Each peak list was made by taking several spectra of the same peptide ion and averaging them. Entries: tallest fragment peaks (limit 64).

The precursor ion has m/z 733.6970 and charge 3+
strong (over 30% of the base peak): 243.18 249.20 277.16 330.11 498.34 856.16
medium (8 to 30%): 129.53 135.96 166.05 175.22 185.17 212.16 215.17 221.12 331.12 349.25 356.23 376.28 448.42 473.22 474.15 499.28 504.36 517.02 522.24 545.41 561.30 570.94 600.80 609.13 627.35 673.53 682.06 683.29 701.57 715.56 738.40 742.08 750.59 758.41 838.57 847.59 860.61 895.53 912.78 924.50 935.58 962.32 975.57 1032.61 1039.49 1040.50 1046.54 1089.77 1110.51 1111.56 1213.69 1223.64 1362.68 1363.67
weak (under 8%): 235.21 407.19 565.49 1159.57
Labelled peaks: y1+ = 175.22, a2+ = 249.20, b2+ = 277.16, b3+ = 376.28, y7++ = 448.42, y4+ = 498.34, y4+ M+1 = 499.28, y14-NH3+++ = 565.49, y5+ = 627.35, y11++ = 682.06, y12++ = 750.59, y6+ = 758.41, y14++ = 856.16, y7+ = 895.53, y15++ = 912.78, y16++ = 962.32, b10-NH3+ = 1159.57, y11+ = 1362.68, y11+ M+1 = 1363.67
Call: LYVLPNHPNQQHMEPPER
Est. probability: 99%
Modified residues: none | Explained intensity: 38% | Residues the ladder does not order: L1-Y2, P5-N6, P8-Q11, P15-E17

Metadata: The sample was obtained from Zea mays. The fragments were produced by HCD. The fragment scans are low resolution (about ±0.5 m/z).